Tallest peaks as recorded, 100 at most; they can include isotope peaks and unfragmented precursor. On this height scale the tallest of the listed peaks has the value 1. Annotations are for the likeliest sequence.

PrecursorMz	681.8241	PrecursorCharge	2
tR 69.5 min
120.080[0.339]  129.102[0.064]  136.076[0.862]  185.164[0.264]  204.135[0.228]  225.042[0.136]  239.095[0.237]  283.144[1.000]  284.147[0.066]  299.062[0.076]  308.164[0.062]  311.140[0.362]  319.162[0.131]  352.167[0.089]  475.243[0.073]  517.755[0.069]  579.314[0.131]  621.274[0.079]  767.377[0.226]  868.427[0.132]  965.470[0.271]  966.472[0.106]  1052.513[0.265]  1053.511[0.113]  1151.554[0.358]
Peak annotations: 204.135 [y2 +GK], 319.162 [y3 +D], 579.314 [y5 +FL], 767.377 [y7 +GM], 868.427 [y8 +T], 965.470 [y9 +P], 1052.513 [y10 +S], 311.140 [b2 +YF], 129.102 [y1-18], 517.755 [y10-18(2+)], 283.144 [a2], 120.080 [F immonium], 136.076 [Y immonium], 284.147 [a2 M+1], 966.472 [y9 M+1], 1053.511 [y10 M+1]
Call: YFSPTGMFLDGK
Confidence in the match: confident, 99%
Could also be: -
Error: +0.8 ppm
Cleavages seen: 7 of 11

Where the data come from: Sample conditions: organism: Medusavirus; material: purified virus particles; extract: whole virion proteins, tryptic digest; genome: AP018495. Protease used: trypsin. Measured on Q Exactive Plus.